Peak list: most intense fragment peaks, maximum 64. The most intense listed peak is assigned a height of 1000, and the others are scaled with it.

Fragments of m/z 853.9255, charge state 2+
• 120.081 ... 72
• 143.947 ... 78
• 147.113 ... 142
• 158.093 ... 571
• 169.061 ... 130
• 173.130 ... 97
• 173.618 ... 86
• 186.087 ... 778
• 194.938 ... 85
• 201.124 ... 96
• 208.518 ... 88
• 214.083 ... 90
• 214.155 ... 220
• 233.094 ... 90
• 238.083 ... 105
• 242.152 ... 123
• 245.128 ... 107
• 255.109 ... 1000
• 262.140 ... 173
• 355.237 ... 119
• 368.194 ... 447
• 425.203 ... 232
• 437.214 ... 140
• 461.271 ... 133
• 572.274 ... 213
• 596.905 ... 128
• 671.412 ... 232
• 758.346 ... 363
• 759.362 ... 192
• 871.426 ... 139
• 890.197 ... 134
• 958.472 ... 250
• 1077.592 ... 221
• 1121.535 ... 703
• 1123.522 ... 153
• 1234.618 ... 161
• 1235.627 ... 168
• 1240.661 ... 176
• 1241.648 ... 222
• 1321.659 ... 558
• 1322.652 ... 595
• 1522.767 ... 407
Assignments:
147.113 y1
262.140 y2
425.203 y3
572.274 y4
758.346 y5
871.426 y6
958.472 y7
1121.535 y8
1234.618 y9
1321.659 y10
186.087 b2
169.061 b2-NH3
255.109 b3-H2O
368.194 b4-H2O
158.093 a2
245.128 a3
173.130 int(SL-CO)
201.124 int(SL)
120.081 Imm-F
1235.627 y9 isotope
1322.652 y10 isotope
Peptide call: NASLSIYSIWFYDK (prob. 0.99)
Precursor error: +0.7 ppm; Share of listed intensity explained: 68%; Backbone bonds with an ion: 11 of 13; Species: Homo sapiens; Order not shown by the fragments: N1-A2, S3-L4

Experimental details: Sample organism: Homo sapiens. Proteolysis: trypsin. The peptide ions were fragmented by HCD.